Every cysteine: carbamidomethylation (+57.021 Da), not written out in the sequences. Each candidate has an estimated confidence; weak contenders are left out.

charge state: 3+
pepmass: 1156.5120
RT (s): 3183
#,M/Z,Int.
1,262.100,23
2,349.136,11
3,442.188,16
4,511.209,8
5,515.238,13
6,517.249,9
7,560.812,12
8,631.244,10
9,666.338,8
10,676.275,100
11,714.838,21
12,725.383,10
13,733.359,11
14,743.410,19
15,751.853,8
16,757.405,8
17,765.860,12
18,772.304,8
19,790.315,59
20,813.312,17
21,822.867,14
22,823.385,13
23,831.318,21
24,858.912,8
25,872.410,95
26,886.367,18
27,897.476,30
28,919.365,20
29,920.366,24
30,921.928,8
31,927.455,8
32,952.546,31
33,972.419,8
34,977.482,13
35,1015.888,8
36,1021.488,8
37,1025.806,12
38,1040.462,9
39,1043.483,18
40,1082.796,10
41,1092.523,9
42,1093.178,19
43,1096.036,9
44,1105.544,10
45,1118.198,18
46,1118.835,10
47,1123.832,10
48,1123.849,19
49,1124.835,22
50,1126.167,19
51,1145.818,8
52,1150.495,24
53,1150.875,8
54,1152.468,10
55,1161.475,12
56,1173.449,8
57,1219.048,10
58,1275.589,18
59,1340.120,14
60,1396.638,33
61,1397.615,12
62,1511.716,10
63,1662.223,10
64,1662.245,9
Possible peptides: {"KSPSDVKPLPS[+79.9663]PDTDVPLS[+79.9663]SVEIENPETSDQ": 0.50, "KSPSDVKPLPS[+79.9663]PDTDVPLSS[+79.9663]VEIENPETSDQ": 0.40, "anything else": 0.10}
Species: Homo sapiens
Identified fragments, assuming the first:
262.10,y2
349.14,y3
442.19,NPET internal
515.24,b5
676.28,y6
714.84,b13²⁺
725.38,b7-NH3
772.30,y7-H2O
790.32,y7
822.87,b15²⁺
872.41,b16²⁺
919.37,y8
952.55,b9
977.48,b18²⁺
1123.85,parent-H3PO4³⁺
1150.50,parent-H2O³⁺
1161.48,y10
1396.64,b25²⁺
1511.72,b14-H2O

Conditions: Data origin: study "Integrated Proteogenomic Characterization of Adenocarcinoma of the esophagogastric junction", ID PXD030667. Origin (species): Homo sapiens. Enzymatic digestion was performed using trypsin. The peptides were measured on autoflex.